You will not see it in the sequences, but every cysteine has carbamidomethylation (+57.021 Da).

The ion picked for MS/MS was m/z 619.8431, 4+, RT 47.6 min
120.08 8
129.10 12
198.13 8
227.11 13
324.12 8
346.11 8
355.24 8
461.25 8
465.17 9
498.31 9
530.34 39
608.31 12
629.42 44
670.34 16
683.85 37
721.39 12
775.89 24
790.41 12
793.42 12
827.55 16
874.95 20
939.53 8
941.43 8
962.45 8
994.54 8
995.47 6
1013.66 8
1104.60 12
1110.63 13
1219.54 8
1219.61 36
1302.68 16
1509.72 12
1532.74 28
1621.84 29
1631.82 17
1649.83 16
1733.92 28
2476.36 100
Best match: TRTFYGLHQDFPSVVVVGLGKR
ID confidence: probable
Alternatives: none close
Molecular formula: C114H178N32O30
Calculated monoisotopic mass: 2475.3387 Da
Precursor error: +1.9 ppm
Explained intensity: 62%
Cleavages seen: 8 of 21
From protein: Cytosol aminopeptidase (Lap3, Q9CPY7)
Residues: 83-104
Neutral mass: 2475.343 Da
Fragment ions:
120.08 8 F immonium
129.10 12 unknown
198.13 8 unknown
227.11 13 unknown
324.12 8 unknown
346.11 8 unknown
355.24 8 VVVG internal
461.25 8 unknown
465.17 9 unknown
498.31 9 unknown
530.34 39 y5
608.31 12 unknown
629.42 44 y6
670.34 16 unknown
683.85 37 b11++
721.39 12 unknown
775.89 24 b13++
790.41 12 unknown
793.42 12 unknown
827.55 16 y8
874.95 20 b15++
939.53 8 unknown
941.43 8 unknown
962.45 8 unknown
994.54 8 unknown
995.47 6 unknown
1013.66 8 y10
1104.60 12 unknown
1110.63 13 unknown
1219.54 8 unknown
1219.61 36 b10
1302.68 16 unknown
1509.72 12 unknown
1532.74 28 b13-H2O
1621.84 29 a14
1631.82 17 b14-H2O
1649.83 16 b14
1733.92 28 unknown
2476.36 100 parent

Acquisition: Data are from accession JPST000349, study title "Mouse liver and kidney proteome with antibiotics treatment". The sample was obtained from Mus musculus. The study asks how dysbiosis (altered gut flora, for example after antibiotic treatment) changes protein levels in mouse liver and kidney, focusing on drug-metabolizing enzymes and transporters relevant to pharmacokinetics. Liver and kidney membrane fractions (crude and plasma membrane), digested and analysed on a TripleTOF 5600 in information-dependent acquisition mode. The sample: material: liver. Digestion enzyme: trypsin. Note that the instrument was TripleTOF 5600.